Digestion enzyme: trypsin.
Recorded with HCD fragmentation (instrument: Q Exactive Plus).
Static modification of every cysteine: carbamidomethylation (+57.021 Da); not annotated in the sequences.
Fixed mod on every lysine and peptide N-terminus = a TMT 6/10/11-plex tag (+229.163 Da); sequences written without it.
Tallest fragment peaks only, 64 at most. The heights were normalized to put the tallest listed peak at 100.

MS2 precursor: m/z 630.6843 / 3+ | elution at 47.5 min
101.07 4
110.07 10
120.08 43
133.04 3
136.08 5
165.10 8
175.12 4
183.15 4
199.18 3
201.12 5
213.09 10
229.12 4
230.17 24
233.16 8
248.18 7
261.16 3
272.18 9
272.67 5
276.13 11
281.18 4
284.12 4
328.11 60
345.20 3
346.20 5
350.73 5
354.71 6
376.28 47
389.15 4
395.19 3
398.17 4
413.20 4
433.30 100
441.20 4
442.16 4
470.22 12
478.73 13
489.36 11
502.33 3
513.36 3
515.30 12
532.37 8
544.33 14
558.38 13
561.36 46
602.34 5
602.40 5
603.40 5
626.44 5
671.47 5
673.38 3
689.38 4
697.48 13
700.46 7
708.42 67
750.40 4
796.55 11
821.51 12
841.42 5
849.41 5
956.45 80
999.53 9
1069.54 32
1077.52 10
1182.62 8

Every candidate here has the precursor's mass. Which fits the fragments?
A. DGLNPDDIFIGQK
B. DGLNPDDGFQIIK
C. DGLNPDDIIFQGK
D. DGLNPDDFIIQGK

Option: C; peptide: DGLNPDDIIFQGK.

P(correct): 99%
What each peak is: 101.07 is Q immonium, 120.08 is F immonium, 201.12 is DI-CO internal, 213.09 is PD internal, 229.12 is DI internal, 230.17 is cleaved tag, 233.16 is IF-CO internal, 261.16 is IF internal, 272.67 is y3-NH3++, 276.13 is FQ internal, 281.18 is y3++, 328.11 is PDD internal, 345.20 is b1, 346.20 is y4-NH3++, 354.71 is y4++, 376.28 is y1, 433.30 is y2, 441.20 is PDDI internal, 442.16 is NPDD internal, 515.30 is b3, 544.33 is y3-NH3, 561.36 is y3, 708.42 is y4, 821.51 is y5, 841.42 is b6, 956.45 is b7, 1069.54 is b8, 1182.62 is b9